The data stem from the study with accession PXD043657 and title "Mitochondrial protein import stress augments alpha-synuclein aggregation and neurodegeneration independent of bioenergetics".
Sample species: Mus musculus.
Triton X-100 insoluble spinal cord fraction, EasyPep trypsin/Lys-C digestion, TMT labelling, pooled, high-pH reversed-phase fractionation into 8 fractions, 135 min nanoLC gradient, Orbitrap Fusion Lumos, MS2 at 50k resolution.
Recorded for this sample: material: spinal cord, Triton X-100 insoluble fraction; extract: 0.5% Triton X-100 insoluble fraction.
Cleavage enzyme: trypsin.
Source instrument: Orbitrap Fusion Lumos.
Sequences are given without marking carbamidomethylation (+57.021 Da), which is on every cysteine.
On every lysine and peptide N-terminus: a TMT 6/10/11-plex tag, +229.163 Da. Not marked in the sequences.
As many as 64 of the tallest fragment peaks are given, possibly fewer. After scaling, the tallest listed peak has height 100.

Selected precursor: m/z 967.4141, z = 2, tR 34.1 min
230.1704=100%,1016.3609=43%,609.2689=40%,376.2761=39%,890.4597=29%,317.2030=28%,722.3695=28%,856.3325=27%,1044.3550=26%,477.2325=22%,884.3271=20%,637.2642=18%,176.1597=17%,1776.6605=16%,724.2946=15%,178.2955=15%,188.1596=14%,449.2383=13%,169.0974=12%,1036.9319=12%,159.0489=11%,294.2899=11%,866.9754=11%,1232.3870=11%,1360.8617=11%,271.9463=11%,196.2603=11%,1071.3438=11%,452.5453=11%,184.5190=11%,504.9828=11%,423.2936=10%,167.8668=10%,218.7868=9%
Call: SCCSCCPAGCEK, probability 99%
Modified residues: only the fixed ones
Precursor error: +5.7 ppm
Backbone bonds with an ion: 8 of 11
Residues whose order the peaks leave open: P7-A8, G9-E11
Interpreted peaks:
230.1704=100% <whole tag>,1016.3609=43% <a_6>,609.2689=40% <a_3>,376.2761=39% <y_1>,890.4597=29% <y_6>,317.2030=28% <b_1>,722.3695=28% <y_4>,856.3325=27% <a_5>,1044.3550=26% <b_6>,477.2325=22% <b_2>,884.3271=20% <b_5>,637.2642=18% <b_3>,176.1597=17% <none>,1776.6605=16% <none>,724.2946=15% <b_4>,178.2955=15% <none>,188.1596=14% <none>,449.2383=13% <a_2>,169.0974=12% <PA internal>,1036.9319=12% <none>,159.0489=11% <none>,294.2899=11% <none>,866.9754=11% <none>,1232.3870=11% <none>,1360.8617=11% <none>,271.9463=11% <none>,196.2603=11% <none>,1071.3438=11% <none>,452.5453=11% <none>,184.5190=11% <none>,504.9828=11% <none>,423.2936=10% <none>,167.8668=10% <none>,218.7868=9% <none>